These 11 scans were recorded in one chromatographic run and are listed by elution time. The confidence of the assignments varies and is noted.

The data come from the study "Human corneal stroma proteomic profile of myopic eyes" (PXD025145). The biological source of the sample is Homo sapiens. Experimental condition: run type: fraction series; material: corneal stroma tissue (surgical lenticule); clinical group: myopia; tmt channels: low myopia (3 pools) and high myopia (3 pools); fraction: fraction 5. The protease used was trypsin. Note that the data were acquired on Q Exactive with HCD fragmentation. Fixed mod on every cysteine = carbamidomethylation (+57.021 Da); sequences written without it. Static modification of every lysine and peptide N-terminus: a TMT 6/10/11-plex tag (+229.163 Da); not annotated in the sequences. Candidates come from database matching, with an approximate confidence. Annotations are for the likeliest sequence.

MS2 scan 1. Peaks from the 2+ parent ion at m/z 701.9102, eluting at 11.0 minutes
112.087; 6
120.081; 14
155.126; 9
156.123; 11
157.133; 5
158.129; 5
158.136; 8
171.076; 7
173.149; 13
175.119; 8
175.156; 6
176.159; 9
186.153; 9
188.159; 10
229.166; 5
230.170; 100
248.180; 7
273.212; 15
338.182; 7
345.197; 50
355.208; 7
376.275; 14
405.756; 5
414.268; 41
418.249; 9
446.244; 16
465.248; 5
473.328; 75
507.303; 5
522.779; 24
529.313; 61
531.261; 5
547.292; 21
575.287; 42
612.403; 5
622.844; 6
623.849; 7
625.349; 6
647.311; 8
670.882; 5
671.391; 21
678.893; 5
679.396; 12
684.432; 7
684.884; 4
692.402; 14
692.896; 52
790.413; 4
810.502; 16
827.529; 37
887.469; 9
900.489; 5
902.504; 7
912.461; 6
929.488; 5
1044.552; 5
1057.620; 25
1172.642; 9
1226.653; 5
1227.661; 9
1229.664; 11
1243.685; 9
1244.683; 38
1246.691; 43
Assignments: 230.170 intact tag, 473.328 y2, 529.313 y7²⁺, 692.896 precursor-NH3²⁺, 345.197 b1, 575.287 b3, 414.268 y5²⁺, 827.529 y5, 1057.620 y7, 547.292 a3, 446.244 b2, 810.502 y5-NH3, 692.402 precursor-H2O²⁺, 376.275 y1, 418.249 a2, 355.208 internal PTR, 912.461 b6-NH3, 112.087 imm(R-NH3), 405.756 y5-NH3²⁺, 612.403 y3-NH3, 465.248 b6²⁺, 929.488 b6
What it could be:
* DTEPTRPK as its M+1 isotope | very likely
Modified residues: only the fixed ones
Share of listed intensity explained: 60%
From protein: Collagen alpha-1(XII) chain (COL12A1, Q99715)
Protein positions: 1512-1519
Species: Homo sapiens
Measured neutral mass: 1401.806 Da (M+1 peak)

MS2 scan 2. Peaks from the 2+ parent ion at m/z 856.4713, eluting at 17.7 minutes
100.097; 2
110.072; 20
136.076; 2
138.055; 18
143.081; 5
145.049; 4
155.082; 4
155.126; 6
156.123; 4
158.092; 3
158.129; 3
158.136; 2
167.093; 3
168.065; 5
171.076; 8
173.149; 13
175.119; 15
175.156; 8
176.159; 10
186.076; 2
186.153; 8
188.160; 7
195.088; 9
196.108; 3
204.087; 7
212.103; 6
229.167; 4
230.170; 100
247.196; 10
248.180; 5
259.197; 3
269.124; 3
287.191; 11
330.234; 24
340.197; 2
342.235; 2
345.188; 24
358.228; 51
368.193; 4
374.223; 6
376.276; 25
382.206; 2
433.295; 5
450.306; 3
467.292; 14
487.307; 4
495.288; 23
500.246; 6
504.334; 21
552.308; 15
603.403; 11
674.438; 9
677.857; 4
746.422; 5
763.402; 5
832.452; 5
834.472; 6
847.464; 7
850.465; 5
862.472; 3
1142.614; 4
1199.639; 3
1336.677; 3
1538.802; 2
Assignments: none made
What it could be: not identified
Measured neutral mass: 1710.928 Da

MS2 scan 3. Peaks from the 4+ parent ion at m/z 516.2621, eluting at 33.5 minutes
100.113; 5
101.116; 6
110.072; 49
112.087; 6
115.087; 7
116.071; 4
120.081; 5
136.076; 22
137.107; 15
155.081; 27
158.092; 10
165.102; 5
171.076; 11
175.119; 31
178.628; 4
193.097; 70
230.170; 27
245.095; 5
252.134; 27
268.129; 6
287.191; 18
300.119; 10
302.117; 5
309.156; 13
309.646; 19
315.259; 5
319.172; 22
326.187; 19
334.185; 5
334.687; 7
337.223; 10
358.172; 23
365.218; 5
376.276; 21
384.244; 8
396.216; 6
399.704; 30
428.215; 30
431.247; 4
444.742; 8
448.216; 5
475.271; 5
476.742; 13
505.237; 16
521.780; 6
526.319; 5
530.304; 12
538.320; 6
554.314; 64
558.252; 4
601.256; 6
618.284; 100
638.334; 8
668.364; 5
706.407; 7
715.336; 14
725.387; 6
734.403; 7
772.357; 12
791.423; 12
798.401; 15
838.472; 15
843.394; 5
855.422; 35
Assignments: 618.284 y6, 554.314 b4, 855.422 b7, 175.119 y1, 230.170 intact tag, 252.134 internal GPP, 155.081 internal GP, 358.172 y7²⁺, 319.172 y3, 309.646 y6²⁺, 287.191 b1, 505.237 y5, 798.401 b6, 715.336 y7, 309.156 internal GPPG, 791.423 b7-CH4SO, 772.357 y8, 171.076 internal P[Oxidation]G, 158.092 y1-NH3, 300.119 internal P[Oxidation]GE, 384.244 b2, 734.403 b6-CH4SO, 268.129 internal PP[Oxidation]G, 601.256 y6-NH3, 112.087 imm(R-NH3), 843.394 y9, 526.319 a4, 302.117 internal GPM[Oxidation], 448.216 y4, 245.095 internal PM[Oxidation], 365.218 internal PPGL
What it could be:
* GPP[Oxidation]GPM[Oxidation]GPPGLAGPP[Oxidation]GESGR | toss-up
* GPP[Oxidation]GP[Oxidation]MGPPGLAGPP[Oxidation]GESGR | long shot
Positional isomers that this scan does not fully resolve.
Measured neutral mass: 2061.019 Da

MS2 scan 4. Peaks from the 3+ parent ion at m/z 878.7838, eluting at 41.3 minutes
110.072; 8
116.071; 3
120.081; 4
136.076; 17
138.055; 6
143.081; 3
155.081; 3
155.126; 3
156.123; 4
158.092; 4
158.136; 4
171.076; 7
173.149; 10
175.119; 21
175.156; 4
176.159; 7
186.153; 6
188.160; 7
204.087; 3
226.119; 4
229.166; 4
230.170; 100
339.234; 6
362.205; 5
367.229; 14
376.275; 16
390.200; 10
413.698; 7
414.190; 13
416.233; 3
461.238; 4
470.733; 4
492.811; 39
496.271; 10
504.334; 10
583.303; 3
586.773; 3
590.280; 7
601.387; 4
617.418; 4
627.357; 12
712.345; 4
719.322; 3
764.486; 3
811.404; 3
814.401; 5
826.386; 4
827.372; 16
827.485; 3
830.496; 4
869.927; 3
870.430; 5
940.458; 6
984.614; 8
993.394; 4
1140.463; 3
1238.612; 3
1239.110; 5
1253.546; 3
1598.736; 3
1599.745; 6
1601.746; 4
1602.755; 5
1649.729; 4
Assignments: 230.170 intact tag, 492.811 y6²⁺, 175.119 y1, 136.076 imm(Y), 827.372 b5, 367.229 b1, 414.190 b5²⁺, 627.357 y5, 496.271 b2, 110.072 imm(H), 984.614 y6, 339.234 a1, 940.458 b6, 470.733 b6²⁺, 1649.729 b12, 158.092 y1-NH3, 712.345 b4, 583.303 b3, 586.773 b8-H2O²⁺
What it could be:
* HESEN[Deamidated]LYSIACDKPQQVR as its M+1 isotope | toss-up
Measured neutral mass: 2633.330 Da (M+1 peak)

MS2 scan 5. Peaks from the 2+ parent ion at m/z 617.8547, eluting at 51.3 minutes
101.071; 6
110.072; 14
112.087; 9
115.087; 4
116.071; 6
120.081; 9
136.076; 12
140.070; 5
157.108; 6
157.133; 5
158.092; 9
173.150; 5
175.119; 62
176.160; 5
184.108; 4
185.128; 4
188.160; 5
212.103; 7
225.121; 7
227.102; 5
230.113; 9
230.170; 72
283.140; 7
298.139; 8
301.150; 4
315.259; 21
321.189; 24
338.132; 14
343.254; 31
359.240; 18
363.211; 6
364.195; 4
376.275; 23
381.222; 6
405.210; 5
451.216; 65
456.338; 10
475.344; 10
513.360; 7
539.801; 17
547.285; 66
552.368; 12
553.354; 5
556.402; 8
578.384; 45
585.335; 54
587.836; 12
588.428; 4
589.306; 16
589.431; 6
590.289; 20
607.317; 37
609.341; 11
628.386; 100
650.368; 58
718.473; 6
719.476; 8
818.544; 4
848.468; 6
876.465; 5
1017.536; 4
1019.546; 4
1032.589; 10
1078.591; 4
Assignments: 628.386 b4, 230.170 intact tag, 175.119 y1, 607.317 y5, 343.254 b1, 315.259 a1, 590.289 y5-NH3, 359.240 y3, 589.306 y5-H2O, 609.341 precursor-NH3²⁺, 456.338 b2, 158.092 y1-NH3, 112.087 imm(R-NH3), 513.360 b3, 157.108 y1-H2O, 848.468 a6, 876.465 b6
What it could be:
* ILGDPEALR, carrying a sodium ion in place of a proton (+21.982 Da) at an undetermined site | very likely
From protein: Transforming growth factor-beta-induced protein ig-h3 (TGFBI, Q15582)
Protein positions: 296-304
Species: Homo sapiens
Measured neutral mass: 1233.695 Da

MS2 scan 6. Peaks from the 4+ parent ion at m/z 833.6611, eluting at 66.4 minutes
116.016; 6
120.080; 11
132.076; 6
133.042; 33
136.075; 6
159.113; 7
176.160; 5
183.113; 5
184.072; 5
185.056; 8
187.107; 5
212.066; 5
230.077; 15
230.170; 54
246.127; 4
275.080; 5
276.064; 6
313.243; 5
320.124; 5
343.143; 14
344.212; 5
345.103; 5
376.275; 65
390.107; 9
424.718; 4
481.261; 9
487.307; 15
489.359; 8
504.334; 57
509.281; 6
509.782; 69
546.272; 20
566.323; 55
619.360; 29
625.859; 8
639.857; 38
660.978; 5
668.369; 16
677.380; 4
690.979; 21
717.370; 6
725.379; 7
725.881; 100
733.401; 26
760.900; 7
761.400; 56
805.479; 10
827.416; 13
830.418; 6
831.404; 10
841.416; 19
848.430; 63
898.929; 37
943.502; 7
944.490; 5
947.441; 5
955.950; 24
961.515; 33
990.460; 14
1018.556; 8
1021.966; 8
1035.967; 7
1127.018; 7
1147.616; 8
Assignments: 725.881 b9²⁺, 509.782 b5²⁺, 376.275 y1, 848.430 y5, 504.334 y2, 761.400 b10²⁺, 566.323 b6²⁺, 230.170 intact tag, 639.857 b7²⁺, 898.929 b12²⁺, 133.042 imm(C(cam)), 961.515 y6, 619.360 y3, 733.401 y4, 955.950 b13²⁺, 546.272 b3, 841.416 b11²⁺, 668.369 b8²⁺, 230.077 internal DN, 487.307 y2-NH3, 120.080 imm(F), 831.404 y5-NH3, 481.261 y6²⁺, 390.107 internal CDN, 1018.556 b5, 1147.616 y8, 943.502 y6-H2O, 1035.967 b14²⁺, 159.113 internal SV-CO, 1127.018 b16-H2O²⁺, 276.064 internal CD, 717.370 b9-NH3²⁺, 830.418 y5-H2O, 275.080 internal NC, 187.107 internal SV, 320.124 internal FGD, 947.441 b13-NH3²⁺, 344.212 b1, 944.490 y6-NH3, 345.103 internal N[Deamidated]ND, 424.718 y5²⁺
What it could be:
* NSDKDIFGDACDNCLSVLN[Deamidated]NDQK as its M+1 isotope | very likely
Modified residues: deamidation on N19
Share of listed intensity explained: 84%
From protein: Thrombospondin-4 (THBS4, P35443)
Protein positions: 533-555
Species: Homo sapiens
Measured neutral mass: 3330.615 Da (M+1 peak)

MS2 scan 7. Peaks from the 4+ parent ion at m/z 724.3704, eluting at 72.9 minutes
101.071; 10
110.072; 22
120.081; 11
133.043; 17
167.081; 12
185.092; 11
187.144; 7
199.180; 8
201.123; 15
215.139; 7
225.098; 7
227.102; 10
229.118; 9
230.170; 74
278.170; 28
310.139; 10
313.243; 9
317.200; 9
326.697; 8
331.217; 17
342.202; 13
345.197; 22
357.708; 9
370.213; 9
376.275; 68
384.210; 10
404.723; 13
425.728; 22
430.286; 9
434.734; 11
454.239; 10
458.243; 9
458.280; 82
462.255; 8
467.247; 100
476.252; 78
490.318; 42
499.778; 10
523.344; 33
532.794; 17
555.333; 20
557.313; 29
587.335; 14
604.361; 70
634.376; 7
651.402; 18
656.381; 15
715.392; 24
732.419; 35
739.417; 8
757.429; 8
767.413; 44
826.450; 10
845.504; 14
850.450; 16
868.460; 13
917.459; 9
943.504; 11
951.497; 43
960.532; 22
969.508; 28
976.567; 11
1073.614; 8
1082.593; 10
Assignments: 230.170 intact tag, 376.275 y1, 523.344 y2, 557.313 b3, 110.072 imm(H), 651.402 y3, 331.217 b1, 133.043 imm(C(cam)), 656.381 b4, 120.081 imm(F), 101.071 imm(Q), 499.778 y6²⁺, 917.459 b6, 739.417 b5-H2O, 757.429 b5, 634.376 y3-NH3
What it could be:
* TPEVTCVVVDVSHEDPEVQFK and a sodium ion in place of a proton (+21.982 Da), position not fixed by the fragments | toss-up
Measured neutral mass: 2893.452 Da

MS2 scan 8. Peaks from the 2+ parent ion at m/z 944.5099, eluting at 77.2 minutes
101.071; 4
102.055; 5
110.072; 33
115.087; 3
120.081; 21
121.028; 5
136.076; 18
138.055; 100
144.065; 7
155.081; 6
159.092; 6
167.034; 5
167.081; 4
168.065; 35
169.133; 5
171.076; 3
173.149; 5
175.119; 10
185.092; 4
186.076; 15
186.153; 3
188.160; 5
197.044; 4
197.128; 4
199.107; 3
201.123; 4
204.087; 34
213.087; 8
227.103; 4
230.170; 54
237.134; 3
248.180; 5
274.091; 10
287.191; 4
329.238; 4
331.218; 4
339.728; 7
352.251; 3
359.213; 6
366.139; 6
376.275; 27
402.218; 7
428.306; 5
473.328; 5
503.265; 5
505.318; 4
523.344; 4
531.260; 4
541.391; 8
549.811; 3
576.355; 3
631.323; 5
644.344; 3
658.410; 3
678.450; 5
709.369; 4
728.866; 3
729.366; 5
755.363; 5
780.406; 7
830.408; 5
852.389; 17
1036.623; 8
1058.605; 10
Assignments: 230.170 intact tag, 376.275 y1, 120.081 imm(F), 852.389 b6, 1036.623 y7, 402.218 b2, 102.055 imm(E), 503.265 a3, 531.260 b3, 523.344 y2, 287.191 b1, 644.344 b4
What it could be:
* GDELADSALEIFK with a sodium ion in place of a proton (+21.982 Da) (unlocalised) | toss-up
Measured neutral mass: 1887.005 Da

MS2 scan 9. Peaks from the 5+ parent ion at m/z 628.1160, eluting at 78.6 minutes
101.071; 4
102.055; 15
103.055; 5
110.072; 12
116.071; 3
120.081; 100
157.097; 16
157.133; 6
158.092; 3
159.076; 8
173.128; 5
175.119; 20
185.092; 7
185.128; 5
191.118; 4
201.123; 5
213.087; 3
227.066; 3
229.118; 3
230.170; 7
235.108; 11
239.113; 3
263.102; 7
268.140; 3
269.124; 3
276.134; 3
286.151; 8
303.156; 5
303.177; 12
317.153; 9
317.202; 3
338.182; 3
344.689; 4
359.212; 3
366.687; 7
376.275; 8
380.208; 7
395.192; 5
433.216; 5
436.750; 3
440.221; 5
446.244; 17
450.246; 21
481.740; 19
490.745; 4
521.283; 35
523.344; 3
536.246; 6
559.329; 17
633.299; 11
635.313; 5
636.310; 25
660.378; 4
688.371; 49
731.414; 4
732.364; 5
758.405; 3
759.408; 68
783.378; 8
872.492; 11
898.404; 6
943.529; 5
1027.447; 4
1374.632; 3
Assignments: 120.081 imm(F), 759.408 b5, 688.371 b4, 521.283 y4, 636.310 y5, 450.246 y3, 175.119 y1, 559.329 b3, 446.244 b2, 157.097 internal SP-CO, 102.055 imm(E), 303.177 y2, 110.072 imm(H), 633.299 internal PPAETH, 235.108 internal DF-CO, 872.492 b6, 286.151 y2-NH3, 783.378 y6, 159.076 internal AS, 230.170 intact tag, 185.092 internal SP, 263.102 internal DF, 157.133 internal AI-CO, 536.246 internal PAETH, 898.404 y7, 173.128 internal TV-CO, 185.128 internal AI, 201.123 internal TV, 635.313 internal PAETHV, 433.216 y3-NH3, 395.192 internal PPAE, 943.529 b7, 1027.447 y8, 660.378 a4, 731.414 a5, 101.071 imm(Q), 276.134 internal FQ, 158.092 y1-NH3, 338.182 internal THV, 239.113 internal TH, 1374.632 y11, 229.118 internal VE, 317.202 b1
What it could be:
* SELEAIASPPAETHVFTVEDFDAFQR as its M+1 isotope | near certain
Modified residues: only the fixed ones
Share of listed intensity explained: 84%
From protein: Collagen alpha-1(XII) chain (COL12A1, Q99715)
Protein positions: 582-607
Species: Homo sapiens
Measured neutral mass: 3135.544 Da (M+1 peak)

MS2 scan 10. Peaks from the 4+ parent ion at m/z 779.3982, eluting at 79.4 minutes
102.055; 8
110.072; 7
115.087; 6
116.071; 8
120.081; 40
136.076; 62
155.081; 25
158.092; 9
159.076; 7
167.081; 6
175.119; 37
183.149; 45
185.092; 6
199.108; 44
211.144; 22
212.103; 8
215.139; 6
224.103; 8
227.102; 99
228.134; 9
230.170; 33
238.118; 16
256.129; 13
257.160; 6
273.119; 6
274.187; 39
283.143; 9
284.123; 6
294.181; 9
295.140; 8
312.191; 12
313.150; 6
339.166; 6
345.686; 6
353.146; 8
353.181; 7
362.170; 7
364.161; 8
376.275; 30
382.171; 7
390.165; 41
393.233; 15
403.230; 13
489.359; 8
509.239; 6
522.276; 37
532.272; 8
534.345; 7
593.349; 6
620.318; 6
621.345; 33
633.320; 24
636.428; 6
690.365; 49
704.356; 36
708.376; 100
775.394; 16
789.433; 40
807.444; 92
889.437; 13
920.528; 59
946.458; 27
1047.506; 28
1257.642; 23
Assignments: 708.376 b4, 227.102 internal PE, 807.444 b5, 136.076 imm(Y), 920.528 b6, 690.365 b4-H2O, 183.149 internal IP-CO, 199.108 internal TP, 390.165 internal PEY, 789.433 b5-H2O, 120.081 imm(F), 274.187 y2, 522.276 b2, 175.119 y1, 704.356 y6, 621.345 b3, 230.170 intact tag, 1047.506 y10, 946.458 y9, 155.081 internal GP, 633.320 y5, 1257.642 y12, 211.144 internal IP, 238.118 internal PGT-H2O, 775.394 y7, 393.233 b1, 889.437 y8, 403.230 y3, 256.129 internal PGT, 312.191 internal TPL, 158.092 y1-NH3, 294.181 internal TPL-H2O, 212.103 internal GPG, 532.272 y4, 102.055 imm(E), 159.076 internal GT, 353.181 internal PGTP, 215.139 internal LT, 593.349 a3, 257.160 y2-NH3, 313.150 internal GPGT, 273.119 internal TGN, 620.318 y12-H2O²⁺
What it could be:
* YEVSVIPEYFSGPGTPLTGNAATEEVR as its M+2 isotope | near certain
Modified residues: only the fixed ones
Share of listed intensity explained: 88%
From protein: Collagen alpha-1(XII) chain (COL12A1, Q99715)
Protein positions: 788-814
Species: Homo sapiens
Measured neutral mass: 3113.564 Da (M+2 peak)

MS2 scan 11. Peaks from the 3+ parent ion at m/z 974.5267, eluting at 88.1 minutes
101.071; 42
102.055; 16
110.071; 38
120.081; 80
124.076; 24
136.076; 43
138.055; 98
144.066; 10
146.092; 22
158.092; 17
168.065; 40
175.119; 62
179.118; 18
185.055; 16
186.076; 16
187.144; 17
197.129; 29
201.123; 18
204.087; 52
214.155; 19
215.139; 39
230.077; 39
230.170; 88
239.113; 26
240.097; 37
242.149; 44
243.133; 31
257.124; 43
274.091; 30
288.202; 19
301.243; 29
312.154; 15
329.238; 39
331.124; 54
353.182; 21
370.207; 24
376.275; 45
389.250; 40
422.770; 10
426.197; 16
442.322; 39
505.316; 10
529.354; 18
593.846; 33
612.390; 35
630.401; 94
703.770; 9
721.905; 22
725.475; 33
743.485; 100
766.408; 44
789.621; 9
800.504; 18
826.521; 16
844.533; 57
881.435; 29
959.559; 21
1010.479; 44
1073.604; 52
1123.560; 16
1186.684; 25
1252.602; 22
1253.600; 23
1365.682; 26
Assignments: 743.485 b5, 630.401 b4, 230.170 intact tag, 120.081 imm(F), 175.119 y1, 844.533 b6, 331.124 internal TN[Deamidated]N, 1073.604 b8, 766.408 y6, 242.149 internal IQ, 1010.479 y8, 257.124 internal QQ, 101.071 imm(Q), 389.250 y3, 230.077 internal N[Deamidated]N, 442.322 b2, 329.238 b1, 215.139 internal TI, 612.390 b4-H2O, 725.475 b5-H2O, 243.133 internal IE, 301.243 a1, 197.129 internal TI-H2O, 881.435 y7, 1365.682 y11, 1186.684 b9, 370.207 internal IQQ, 1253.600 y10+i, 1252.602 y10, 959.559 b7, 288.202 y2, 214.155 internal IQ-CO, 201.123 internal IS, 529.354 b3, 158.092 y1-NH3, 187.144 internal TI-CO, 826.521 b6-H2O, 102.055 imm(E), 1123.560 y9
What it could be:
* VISTITN[Deamidated]NIQQIIEIEDTFETLR as its M+1 isotope | very likely
Modified residues: deamidation on N7
Share of listed intensity explained: 69%
From protein: Transforming growth factor-beta-induced protein ig-h3 (TGFBI, Q15582)
Protein positions: 235-257
Species: Homo sapiens
Measured neutral mass: 2920.558 Da (M+1 peak)